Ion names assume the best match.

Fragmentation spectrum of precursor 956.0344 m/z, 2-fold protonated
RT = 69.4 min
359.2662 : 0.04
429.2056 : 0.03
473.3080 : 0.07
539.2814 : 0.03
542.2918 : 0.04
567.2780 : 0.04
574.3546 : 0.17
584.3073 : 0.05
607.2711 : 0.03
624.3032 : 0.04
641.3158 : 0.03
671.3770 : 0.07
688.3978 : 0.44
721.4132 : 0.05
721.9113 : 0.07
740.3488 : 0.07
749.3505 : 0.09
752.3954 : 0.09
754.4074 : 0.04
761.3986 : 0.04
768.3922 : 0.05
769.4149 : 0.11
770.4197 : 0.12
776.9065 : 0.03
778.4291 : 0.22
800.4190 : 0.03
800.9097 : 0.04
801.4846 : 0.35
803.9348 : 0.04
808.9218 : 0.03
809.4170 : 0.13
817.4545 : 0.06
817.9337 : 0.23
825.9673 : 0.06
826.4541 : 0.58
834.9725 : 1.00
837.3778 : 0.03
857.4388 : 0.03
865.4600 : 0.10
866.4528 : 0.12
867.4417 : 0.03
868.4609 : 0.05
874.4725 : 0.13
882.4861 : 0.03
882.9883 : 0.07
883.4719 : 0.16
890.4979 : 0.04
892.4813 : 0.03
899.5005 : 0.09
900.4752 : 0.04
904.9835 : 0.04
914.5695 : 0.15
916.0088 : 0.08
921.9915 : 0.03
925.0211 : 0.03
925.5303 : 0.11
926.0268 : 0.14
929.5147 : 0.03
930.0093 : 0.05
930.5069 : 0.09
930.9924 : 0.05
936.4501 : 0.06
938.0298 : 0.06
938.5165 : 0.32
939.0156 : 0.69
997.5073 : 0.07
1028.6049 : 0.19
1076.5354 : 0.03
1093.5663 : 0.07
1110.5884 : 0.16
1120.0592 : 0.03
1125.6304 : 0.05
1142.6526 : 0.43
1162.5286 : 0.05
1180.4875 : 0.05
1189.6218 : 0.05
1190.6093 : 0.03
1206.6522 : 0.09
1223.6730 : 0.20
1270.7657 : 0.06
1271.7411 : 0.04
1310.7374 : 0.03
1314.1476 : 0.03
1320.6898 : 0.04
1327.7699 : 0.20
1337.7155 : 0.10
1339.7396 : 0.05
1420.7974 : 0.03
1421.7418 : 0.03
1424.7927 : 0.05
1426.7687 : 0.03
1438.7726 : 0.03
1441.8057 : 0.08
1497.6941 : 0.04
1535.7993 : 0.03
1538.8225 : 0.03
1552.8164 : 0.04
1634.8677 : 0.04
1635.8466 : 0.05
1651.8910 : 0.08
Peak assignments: y3 at 359.2662 | y4 at 473.3080 | y5 at 574.3546 | y6 at 688.3978 | y7 at 801.4846 | y8 at 914.5695 | y9 at 1028.6049 | y10 at 1142.6526 | y11 at 1270.7657 | y12 at 1327.7699 | y13 at 1441.8057 | y13(2+) at 721.4132 | y14(2+) at 778.4291 | y15(2+) at 834.9725 | y16(2+) at 899.5005 | b5 at 584.3073 | b6 at 641.3158 | b7 at 769.4149 | b8 at 883.4719 | b9 at 997.5073 | b10 at 1110.5884 | b11 at 1223.6730 | b12 at 1337.7155 | b13 at 1438.7726 | b14 at 1552.8164 | b14(2+) at 776.9065 | b15 at 1651.8910 | b15(2+) at 826.4541 | b16(2+) at 882.9883 | y6-NH3 at 671.3770 | y10-NH3 at 1125.6304 | y12-NH3 at 1310.7374 | y13-NH3 at 1424.7927 | y14-NH3 at 1538.8225 | y15-H2O(2+) at 825.9673 | y16-H2O(2+) at 890.4979 | b5-NH3 at 567.2780 | b6-NH3 at 624.3032 | b7-NH3 at 752.3954 | b8-H2O at 865.4600 | b8-NH3 at 866.4528 | b10-NH3 at 1093.5663 | b11-NH3 at 1206.6522 | b12-NH3 at 1320.6898 | b13-NH3 at 1421.7418 | b14-NH3 at 1535.7993 | b14-NH3(2+) at 768.3922 | b15-NH3 at 1634.8677 | b15-NH3(2+) at 817.9337 | b16-NH3(2+) at 874.4725 | y13(2+) 13C at 721.9113
Putative IDs: {"IELNNGKNNLLNTNVLK": "99%"}
PTMs: none; Calculated mass: 1910.0585 Da; Error: -2.2 ppm; Bond coverage: 16 of 16; Order not fixed by the main ion series: none

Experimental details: Experimental condition: organism: acid mine drainage microbial community; material: biofilm; time: time point 0; setting: laboratory bioreactor, 40 °C, aerobic. Protein cleavage by trypsin. Spectra were acquired by CID fragmentation; the instrument was LTQ Orbitrap Velos.